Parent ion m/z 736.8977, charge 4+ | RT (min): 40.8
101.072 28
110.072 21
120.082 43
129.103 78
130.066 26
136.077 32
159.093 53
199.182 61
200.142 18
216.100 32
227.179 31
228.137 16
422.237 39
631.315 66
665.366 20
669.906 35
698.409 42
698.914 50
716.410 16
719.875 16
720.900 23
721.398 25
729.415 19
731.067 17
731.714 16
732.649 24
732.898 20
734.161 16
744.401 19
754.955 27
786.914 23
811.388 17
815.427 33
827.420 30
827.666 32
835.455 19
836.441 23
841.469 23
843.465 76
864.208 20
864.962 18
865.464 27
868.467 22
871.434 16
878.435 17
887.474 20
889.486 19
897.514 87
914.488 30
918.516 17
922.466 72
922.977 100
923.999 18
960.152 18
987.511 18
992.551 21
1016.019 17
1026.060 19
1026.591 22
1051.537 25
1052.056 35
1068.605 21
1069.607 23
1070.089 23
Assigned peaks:
* 669.91 = y(12)²⁺
* 698.41 = y(13)²⁺
* 754.96 = y(14)²⁺
* 897.51 = y(17)²⁺
* 665.37 = y(19)³⁺
* 1026.06 = y(20)²⁺
* 1069.61 = y(21)²⁺
* 227.18 = b(2)
* 199.18 = a(2)
* 732.65 = parent-NH3⁴⁺
* 101.07 = immonium Q
* 136.08 = immonium Y
* 698.91 = y(13)²⁺ M+1
* 732.90 = parent-NH3⁴⁺ M+1
Top hit: LISQYSDSGSIGNNLGDLLREALAKPGR
Certainty: 0.90
Mods: none | Molecular formula: C126H210N38O43 | Calculated mass: 2943.5414 Da | Bonds covered: 8 of 27 | Protein's organism: Acididesulfobacillus acetoxydans | Measured neutral mass: 2943.562 Da | Order taken from the database: S3-D7, S10-I11, G12-N14, D17-R28

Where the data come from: The sample is from Acididesulfobacillus acetoxydans. The sample: strain: DSM 29876; material: cells; medium: anoxic basal medium with glycerol and yeast extract; time: mid-exponential phase; treatment: sulfate as electron acceptor (20 mM sulfate). Peptides were generated by digestion with trypsin. The measurements used Orbitrap Exploris 480 as the mass spectrometer and HCD for fragmentation.